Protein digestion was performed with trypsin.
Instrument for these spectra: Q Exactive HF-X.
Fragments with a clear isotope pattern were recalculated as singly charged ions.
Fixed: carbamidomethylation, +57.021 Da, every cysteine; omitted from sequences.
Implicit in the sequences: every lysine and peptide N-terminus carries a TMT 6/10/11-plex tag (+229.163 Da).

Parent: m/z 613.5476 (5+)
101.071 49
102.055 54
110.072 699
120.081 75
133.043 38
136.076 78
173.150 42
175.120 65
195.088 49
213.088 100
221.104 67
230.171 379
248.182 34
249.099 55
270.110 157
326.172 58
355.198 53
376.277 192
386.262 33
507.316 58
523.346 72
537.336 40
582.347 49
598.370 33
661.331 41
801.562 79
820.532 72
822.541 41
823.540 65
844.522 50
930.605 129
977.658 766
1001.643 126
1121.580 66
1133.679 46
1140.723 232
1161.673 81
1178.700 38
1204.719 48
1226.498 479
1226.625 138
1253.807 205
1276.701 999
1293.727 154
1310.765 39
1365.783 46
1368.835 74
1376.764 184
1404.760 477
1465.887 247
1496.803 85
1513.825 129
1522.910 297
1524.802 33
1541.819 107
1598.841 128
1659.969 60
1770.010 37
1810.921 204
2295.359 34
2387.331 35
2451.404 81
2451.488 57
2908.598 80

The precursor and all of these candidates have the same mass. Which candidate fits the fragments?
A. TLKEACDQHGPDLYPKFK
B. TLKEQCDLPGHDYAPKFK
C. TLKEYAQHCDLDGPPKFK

A fits best.

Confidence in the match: 99%
Peak assignments:
1276.70 b7
977.66 y4
110.07 immonium H
1404.76 b8
230.17 intact tag
1522.91 y9
1465.89 y8
1140.72 y5
1253.81 y6
1810.92 b12
376.28 y1
1376.76 a8
270.11 internal GPD
930.61 b4
1513.83 a9
1598.84 b10
1001.64 b5
1541.82 b9
213.09 internal PD
1161.67 b6
801.56 b3
136.08 immonium Y
120.08 immonium F
1368.84 y7
523.35 y2
1659.97 y10
326.17 internal PDL
102.06 immonium E
101.07 immonium Q
195.09 internal HG
1133.68 a6
133.04 immonium C(cam)
1770.01 y11-H2O
1524.80 b9-NH3